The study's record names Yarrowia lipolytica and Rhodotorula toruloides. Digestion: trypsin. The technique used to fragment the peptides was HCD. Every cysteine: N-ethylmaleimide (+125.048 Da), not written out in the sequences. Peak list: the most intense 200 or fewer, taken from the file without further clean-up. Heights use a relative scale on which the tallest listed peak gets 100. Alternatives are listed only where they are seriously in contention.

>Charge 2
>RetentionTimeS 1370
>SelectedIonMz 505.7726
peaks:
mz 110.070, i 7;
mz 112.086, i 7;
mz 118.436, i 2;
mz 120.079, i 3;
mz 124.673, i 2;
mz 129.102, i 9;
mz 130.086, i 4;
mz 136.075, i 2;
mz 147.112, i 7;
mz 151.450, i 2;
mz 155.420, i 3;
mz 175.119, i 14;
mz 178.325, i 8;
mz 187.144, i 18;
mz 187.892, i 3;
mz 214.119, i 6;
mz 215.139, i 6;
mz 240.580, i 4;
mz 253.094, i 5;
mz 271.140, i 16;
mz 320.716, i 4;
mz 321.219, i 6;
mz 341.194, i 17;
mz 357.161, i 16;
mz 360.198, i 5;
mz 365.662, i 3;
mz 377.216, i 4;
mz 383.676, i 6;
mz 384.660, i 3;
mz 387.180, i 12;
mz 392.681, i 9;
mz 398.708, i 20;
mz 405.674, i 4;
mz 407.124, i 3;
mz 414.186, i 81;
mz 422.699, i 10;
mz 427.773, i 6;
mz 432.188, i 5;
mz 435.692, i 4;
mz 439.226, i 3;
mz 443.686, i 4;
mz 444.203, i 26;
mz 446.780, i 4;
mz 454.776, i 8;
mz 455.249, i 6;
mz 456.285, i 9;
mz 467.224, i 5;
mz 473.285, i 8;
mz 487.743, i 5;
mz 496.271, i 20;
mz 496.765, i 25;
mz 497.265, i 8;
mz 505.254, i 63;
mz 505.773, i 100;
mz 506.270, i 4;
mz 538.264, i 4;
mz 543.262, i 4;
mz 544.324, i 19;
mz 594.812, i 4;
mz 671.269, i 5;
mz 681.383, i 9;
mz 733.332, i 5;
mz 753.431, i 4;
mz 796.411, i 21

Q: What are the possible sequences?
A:
1) TLDHALQGR: 99%

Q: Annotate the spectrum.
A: 110.070 = imm. H; 112.086 = imm. R-NH3; 175.119 = y1; 187.144 = a2; 215.139 = b2; 341.194 = y6(2+); 360.198 = y3; 398.708 = y7(2+); 455.249 = y8(2+); 467.224 = b4; 473.285 = y4; 496.765 = p-H2O(2+); 497.265 = p-H2O(2+) iso1; 505.773 = p(2+); 538.264 = b5; 544.324 = y5; 681.383 = y6; 796.411 = y7

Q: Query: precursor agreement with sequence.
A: Using the theoretical m/z of 505.7725, one obtains an error of +0.2 ppm.

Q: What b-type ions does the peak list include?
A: b2, b4 and b5.

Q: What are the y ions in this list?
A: y1, y3, y4, y5, y6, y7 and y8.

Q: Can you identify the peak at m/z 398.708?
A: Ion y7(2+) is the peak at m/z 398.708: the last 7 residues (DHALQGR), charge 2+.